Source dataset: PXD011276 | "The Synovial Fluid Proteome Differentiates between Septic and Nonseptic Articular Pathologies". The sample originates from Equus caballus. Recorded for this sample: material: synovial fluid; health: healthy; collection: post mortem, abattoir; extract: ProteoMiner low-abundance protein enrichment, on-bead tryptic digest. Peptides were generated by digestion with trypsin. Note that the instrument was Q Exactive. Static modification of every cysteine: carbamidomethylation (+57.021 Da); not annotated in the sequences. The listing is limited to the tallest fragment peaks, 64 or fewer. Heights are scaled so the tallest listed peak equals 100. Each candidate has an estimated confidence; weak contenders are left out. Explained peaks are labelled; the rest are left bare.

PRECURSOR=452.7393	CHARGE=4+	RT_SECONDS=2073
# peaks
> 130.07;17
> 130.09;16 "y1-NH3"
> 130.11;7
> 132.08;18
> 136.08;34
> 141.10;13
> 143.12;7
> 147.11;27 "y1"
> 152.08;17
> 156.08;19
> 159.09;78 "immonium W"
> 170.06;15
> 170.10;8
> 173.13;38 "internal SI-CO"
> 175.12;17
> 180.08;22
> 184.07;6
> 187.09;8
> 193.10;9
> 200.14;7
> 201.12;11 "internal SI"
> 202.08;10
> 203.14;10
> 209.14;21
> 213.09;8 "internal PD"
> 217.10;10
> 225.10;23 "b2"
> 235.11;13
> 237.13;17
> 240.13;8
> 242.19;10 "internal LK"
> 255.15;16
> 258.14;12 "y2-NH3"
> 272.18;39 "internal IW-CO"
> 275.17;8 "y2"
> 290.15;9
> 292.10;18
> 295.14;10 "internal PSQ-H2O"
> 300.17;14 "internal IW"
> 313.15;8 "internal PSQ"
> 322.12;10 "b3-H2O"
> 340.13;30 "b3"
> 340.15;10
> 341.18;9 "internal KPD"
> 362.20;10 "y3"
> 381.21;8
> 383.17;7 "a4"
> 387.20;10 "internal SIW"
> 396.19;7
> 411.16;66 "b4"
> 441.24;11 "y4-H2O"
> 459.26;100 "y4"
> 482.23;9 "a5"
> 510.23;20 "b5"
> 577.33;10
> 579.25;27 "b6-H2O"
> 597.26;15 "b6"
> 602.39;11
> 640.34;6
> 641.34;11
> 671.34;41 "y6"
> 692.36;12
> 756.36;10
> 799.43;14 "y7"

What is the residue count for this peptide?
Residues: 16.

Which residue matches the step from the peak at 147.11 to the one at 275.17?
The gap comes to 128.06. The residue that fits is glutamine (Q), residue mass 128.06.

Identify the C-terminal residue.
Lysine [K].

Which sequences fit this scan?
1. HSDAVSIWLKPDPSQK, confident

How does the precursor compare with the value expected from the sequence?
The calculated value is m/z 452.7389, and the resulting error is +0.9 ppm.

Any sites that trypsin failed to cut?
The peptide contains none.

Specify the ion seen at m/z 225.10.
The ion b2 gives the peak at m/z 225.10; it corresponds to the first 2 residues (HS), charge 1+.

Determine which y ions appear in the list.
y1, y2, y3, y4, y6 and y7.